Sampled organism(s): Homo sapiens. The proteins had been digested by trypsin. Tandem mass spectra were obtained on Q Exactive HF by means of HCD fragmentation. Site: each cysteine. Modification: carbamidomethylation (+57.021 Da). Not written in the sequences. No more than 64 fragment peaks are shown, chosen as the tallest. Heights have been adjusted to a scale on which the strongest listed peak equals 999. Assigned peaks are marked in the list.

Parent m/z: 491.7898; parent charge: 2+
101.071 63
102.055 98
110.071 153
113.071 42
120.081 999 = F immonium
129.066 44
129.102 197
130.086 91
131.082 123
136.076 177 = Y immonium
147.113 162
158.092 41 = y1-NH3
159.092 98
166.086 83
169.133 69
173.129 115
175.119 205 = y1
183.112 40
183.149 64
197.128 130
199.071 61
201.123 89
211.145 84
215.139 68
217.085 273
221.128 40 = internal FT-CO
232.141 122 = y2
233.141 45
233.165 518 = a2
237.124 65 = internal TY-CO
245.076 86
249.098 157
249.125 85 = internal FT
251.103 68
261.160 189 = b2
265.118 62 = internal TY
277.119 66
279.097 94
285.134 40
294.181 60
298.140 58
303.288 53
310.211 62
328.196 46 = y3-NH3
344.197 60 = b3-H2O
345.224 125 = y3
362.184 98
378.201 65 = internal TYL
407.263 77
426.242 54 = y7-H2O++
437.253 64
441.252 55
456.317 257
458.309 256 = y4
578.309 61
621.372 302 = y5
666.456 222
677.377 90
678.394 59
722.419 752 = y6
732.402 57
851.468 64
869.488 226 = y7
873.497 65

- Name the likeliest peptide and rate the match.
  IFTYLIGR - confident, 99%

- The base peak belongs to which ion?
  Peak m/z 120.081 -> F immonium: the immonium ion of phenylalanine.

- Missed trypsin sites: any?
  It has none.

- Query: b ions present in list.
  b2.

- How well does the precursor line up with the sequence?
  We calculate m/z 491.7897, so the error is +0.3 ppm.